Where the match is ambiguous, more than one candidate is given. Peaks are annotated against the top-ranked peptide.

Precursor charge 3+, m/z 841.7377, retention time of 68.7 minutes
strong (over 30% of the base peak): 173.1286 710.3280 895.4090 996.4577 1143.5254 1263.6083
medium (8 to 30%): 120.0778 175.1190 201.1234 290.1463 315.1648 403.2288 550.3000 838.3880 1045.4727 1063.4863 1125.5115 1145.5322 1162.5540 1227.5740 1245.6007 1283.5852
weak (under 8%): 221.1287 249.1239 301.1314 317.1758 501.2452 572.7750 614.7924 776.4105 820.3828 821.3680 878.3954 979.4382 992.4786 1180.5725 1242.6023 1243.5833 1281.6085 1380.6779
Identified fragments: 1143.5254 [y9], 895.4090 [y7], 996.4577 [y8], 173.1286 [a2], 1263.6083 [b11-H2O], 710.3280 [y5], 1125.5115 [y9-H2O], 175.1190 [y1], 201.1234 [b2], 838.3880 [y6], 550.3000 [y4], 290.1463 [y2], 315.1648 [b3], 1162.5540 [b10-H2O], 403.2288 [y3], 1242.6023 [y10], 776.4105 [b6], 249.1239 [int FT], 821.3680 [y6-NH3], 820.3828 [y6-H2O], 221.1287 [int FT-CO], 1281.6085 [b11], 1180.5725 [b10], 992.4786 [b8], 979.4382 [y8-NH3], 1380.6779 [b12], 501.2452 [b4], 301.1314 [int NW]
Likeliest peptide: TVNWKFSESTTVFTGQC[Carbamidomethyl]FIDR
Confidence: 99%
Other contenders: -
Molecular formula: C113H167N29O35S; Theoretical neutral mass: 2522.1900 Da; Precursor error: +0.5 ppm; Matched intensity: 81%; Source protein: Avidin (AVD, P02701); Species: Gallus gallus; Measured neutral mass: 2522.191 Da; Specificity: one end was not made by the enzyme

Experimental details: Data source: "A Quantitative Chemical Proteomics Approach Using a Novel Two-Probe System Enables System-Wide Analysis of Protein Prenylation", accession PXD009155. Organisms in this study: Homo sapiens and Mus musculus. Protease used: trypsin. Acquisition instrument: Q Exactive.